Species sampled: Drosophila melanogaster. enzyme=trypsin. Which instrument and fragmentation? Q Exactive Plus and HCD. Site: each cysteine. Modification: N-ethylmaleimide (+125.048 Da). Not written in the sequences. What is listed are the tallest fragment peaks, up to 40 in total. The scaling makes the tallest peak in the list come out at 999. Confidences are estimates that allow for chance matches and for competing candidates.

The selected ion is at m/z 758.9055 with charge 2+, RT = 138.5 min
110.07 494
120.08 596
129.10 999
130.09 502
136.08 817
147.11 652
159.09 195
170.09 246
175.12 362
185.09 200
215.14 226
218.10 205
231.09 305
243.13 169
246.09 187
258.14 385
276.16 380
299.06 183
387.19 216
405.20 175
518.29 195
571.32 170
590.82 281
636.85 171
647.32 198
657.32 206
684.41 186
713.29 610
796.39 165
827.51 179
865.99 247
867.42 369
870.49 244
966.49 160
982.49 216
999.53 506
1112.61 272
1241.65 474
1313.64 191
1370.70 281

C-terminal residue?
Lysine, i.e. K.

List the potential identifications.
1) TREALLWELEEK (near certain, 99%)

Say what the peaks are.
147.11 (y_1) | 276.16 (y_2) | 405.20 (y_3) | 518.29 (y_4) | 647.32 (y_5) | 571.32 (b_5) | 684.41 (b_6) | 870.49 (b_7) | 999.53 (b_8) | 1112.61 (b_9) | 1241.65 (b_10) | 1370.70 (b_11) | 129.10 (y_1-H2O) | 130.09 (y_1-NH3) | 258.14 (y_2-H2O) | 387.19 (y_3-H2O) | 215.14 (internal EL-CO) | 243.13 (internal EL) | 159.09 (Imm-W)

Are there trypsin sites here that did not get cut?
Number missed: 1, directly after R2.